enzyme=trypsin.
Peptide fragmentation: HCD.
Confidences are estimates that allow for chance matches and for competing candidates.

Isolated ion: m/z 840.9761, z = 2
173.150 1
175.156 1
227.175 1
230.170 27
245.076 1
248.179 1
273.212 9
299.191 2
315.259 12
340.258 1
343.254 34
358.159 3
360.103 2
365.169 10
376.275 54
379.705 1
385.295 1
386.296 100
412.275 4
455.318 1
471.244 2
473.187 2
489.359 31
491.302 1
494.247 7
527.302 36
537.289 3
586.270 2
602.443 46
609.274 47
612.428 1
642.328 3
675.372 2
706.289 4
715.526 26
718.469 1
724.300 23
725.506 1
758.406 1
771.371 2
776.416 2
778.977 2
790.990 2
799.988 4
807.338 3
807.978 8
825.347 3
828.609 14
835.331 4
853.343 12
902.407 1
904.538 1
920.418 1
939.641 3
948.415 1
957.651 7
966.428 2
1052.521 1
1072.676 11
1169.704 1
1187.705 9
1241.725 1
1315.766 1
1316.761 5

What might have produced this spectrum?
[TMT6plex]-IC[Trioxidation]DDELILIK[TMT6plex]
Assignment confidence: fairly high

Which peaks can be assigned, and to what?
376.275 -> y(1); 489.359 -> y(2); 602.443 -> y(3); 715.526 -> y(4); 828.609 -> y(5); 957.651 -> y(6); 1072.676 -> y(7); 1187.705 -> y(8); 343.254 -> b(1); 494.247 -> b(2); 609.274 -> b(3); 724.300 -> b(4); 853.343 -> b(5); 966.428 -> b(6); 939.641 -> y(6)-H2O; 1169.704 -> y(8)-H2O; 706.289 -> b(4)-H2O; 835.331 -> b(5)-H2O; 948.415 -> b(6)-H2O; 315.259 -> a(1); 825.347 -> a(5); 227.175 -> internal-LI; 245.076 -> internal-DE; 340.258 -> internal-LIL; 358.159 -> internal-DEL; 360.103 -> internal-DDE; 471.244 -> internal-DELI; 473.187 -> internal-DDEL; 230.170 -> tag ion